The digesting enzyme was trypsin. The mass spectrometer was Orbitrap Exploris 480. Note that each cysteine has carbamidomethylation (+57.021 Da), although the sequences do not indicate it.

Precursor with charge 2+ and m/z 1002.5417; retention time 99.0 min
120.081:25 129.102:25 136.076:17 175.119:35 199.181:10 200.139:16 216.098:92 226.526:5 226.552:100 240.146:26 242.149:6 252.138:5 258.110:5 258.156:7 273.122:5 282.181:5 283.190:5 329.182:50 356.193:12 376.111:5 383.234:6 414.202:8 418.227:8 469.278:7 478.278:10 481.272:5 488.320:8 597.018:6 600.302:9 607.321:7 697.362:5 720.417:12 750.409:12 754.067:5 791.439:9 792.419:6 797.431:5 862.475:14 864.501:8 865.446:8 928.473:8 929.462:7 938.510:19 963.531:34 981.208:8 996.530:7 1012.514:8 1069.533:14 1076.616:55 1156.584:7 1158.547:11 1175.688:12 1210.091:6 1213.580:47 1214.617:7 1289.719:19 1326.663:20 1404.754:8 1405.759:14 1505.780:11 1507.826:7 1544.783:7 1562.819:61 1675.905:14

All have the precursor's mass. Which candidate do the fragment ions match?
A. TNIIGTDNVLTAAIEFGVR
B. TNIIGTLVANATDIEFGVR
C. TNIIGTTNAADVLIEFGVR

The answer is A. Matches (b and y ions) = 17 for A, 10 for B and 10 for C.

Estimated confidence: 0.99
Fragment assignments: 175.119 y1 +R | 478.278 y4 +FGV | 607.321 y5 +E | 720.417 y6 +I | 791.439 y7 +A | 862.475 y8 +A | 963.531 y9 +T | 1076.616 y10 +L | 1175.688 y11 +V | 1289.719 y12 +N | 1404.754 y13 +D | 1505.780 y14 +T | 1562.819 y15 +G | 1675.905 y16 +I | 216.098 b2 +TN | 329.182 b3 +I | 928.473 b9 | 481.272 b5-H2O | 697.362 b7-H2O | 120.081 imm(F) | 1405.759 y13 13C